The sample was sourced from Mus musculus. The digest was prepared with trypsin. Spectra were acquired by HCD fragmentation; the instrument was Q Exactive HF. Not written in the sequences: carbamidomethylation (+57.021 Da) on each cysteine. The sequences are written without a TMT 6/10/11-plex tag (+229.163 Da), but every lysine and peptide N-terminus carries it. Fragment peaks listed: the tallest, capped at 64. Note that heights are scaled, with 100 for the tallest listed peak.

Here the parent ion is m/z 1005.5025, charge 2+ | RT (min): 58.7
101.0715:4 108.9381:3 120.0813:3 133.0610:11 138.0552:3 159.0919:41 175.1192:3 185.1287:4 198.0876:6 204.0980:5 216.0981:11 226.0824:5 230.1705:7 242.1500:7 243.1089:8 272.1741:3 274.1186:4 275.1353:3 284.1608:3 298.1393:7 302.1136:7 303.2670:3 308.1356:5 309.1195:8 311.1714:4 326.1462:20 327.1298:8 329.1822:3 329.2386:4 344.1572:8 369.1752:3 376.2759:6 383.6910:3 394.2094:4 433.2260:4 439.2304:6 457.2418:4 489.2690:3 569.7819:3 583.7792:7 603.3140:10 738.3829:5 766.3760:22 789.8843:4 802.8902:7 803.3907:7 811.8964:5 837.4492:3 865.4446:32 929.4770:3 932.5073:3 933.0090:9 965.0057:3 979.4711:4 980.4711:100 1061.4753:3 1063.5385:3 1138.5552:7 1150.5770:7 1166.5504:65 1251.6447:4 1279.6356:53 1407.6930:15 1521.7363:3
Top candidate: VCNYVDWIQNTIAAN
Estimated confidence: very high
Not ruled out: none
Modifications: only the fixed ones; Calculated monoisotopic mass: 2008.9880 Da; Bonds covered: 13 of 14; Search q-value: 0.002; Precursor neutral mass: 2008.990 Da
What each peak is:
133.0610	y1
204.0980	y2
275.1353	y3
329.2386	b1
489.2690	b2
603.3140	b3
766.3760	b4
865.4446	b5
980.4711	b6
1166.5504	b7
1279.6356	b8
1407.6930	b9
1521.7363	b10
738.3829	a4
837.4492	a5
1138.5552	a7
1251.6447	a8
185.1287	int. IA
198.0876	int. NT-H2O
216.0981	int. NT
242.1500	int. IQ
243.1089	int. QN
274.1186	int. DW-CO
302.1136	int. DW
311.1714	int. NTI-H2O
326.1462	int. QNT-H2O
329.1822	int. NTI
344.1572	int. QNT
457.2418	int. IQNT
101.0715	imm. Q
159.0919	imm. W
230.1705	whole tag